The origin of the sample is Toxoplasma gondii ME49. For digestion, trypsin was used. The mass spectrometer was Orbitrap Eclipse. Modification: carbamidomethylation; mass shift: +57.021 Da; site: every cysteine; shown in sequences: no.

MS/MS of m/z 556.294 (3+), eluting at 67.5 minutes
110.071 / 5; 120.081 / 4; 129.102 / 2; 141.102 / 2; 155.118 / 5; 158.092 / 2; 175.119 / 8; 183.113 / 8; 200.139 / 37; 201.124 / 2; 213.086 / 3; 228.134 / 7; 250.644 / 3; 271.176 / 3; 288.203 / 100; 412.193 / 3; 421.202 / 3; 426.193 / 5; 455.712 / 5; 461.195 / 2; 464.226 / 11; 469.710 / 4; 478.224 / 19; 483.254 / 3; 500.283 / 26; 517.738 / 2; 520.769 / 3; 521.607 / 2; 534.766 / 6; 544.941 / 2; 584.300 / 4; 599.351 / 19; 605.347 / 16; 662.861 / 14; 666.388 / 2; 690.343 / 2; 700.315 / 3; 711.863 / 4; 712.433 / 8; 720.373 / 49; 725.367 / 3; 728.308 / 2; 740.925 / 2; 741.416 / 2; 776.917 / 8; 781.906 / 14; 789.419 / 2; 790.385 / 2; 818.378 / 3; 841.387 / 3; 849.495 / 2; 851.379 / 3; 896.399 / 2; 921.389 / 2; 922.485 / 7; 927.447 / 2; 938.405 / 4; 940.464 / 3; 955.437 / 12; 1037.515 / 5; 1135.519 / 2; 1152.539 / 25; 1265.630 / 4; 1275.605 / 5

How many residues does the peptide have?
Its length is 14 residues.

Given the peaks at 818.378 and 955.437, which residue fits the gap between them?
Gap: 137.059 | Match: histidine (H) | Residue mass: 137.059

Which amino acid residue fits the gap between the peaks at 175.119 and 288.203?
gap=113.084; residue=leucine or isoleucine (L/I); residue mass=113.084

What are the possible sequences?
NLDDGRFHIVPDLR, 0.99

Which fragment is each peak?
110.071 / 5 imm H; 120.081 / 4 imm F; 129.102 / 2 unassigned; 141.102 / 2 unassigned; 155.118 / 5 unassigned; 158.092 / 2 y1-NH3; 175.119 / 8 y1; 183.113 / 8 unassigned; 200.139 / 37 a2; 201.124 / 2 unassigned; 213.086 / 3 int. PD; 228.134 / 7 b2; 250.644 / 3 y4 2+; 271.176 / 3 y2-NH3; 288.203 / 100 y2; 412.193 / 3 unassigned; 421.202 / 3 unassigned; 426.193 / 5 unassigned; 455.712 / 5 unassigned; 461.195 / 2 unassigned; 464.226 / 11 unassigned; 469.710 / 4 b8-NH3 2+; 478.224 / 19 b8 2+; 483.254 / 3 y4-NH3; 500.283 / 26 y4; 517.738 / 2 unassigned; 520.769 / 3 unassigned; 521.607 / 2 unassigned; 534.766 / 6 b9 2+; 544.941 / 2 unassigned; 584.300 / 4 b10 2+; 599.351 / 19 y5; 605.347 / 16 y10 2+; 662.861 / 14 y11 2+; 666.388 / 2 unassigned; 690.343 / 2 b12 2+; 700.315 / 3 unassigned; 711.863 / 4 y12-NH3 2+; 712.433 / 8 y6; 720.373 / 49 y12 2+; 725.367 / 3 unassigned; 728.308 / 2 unassigned; 740.925 / 2 unassigned; 741.416 / 2 unassigned; 776.917 / 8 y13 2+; 781.906 / 14 unassigned; 789.419 / 2 unassigned; 790.385 / 2 a7; 818.378 / 3 b7; 841.387 / 3 unassigned; 849.495 / 2 y7; 851.379 / 3 unassigned; 896.399 / 2 unassigned; 921.389 / 2 unassigned; 922.485 / 7 unassigned; 927.447 / 2 a8; 938.405 / 4 b8-NH3; 940.464 / 3 unassigned; 955.437 / 12 b8; 1037.515 / 5 unassigned; 1135.519 / 2 unassigned; 1152.539 / 25 unassigned; 1265.630 / 4 unassigned; 1275.605 / 5 unassigned

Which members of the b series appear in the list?
b2, b7, b8, b9, b10 and b12.

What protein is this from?
Uncharacterized protein (TGME49_309600, A0A125YR84), residues 589 to 602.

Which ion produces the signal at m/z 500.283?
The ion y4 accounts for m/z 500.283: the last 4 residues (PDLR), charge 1+.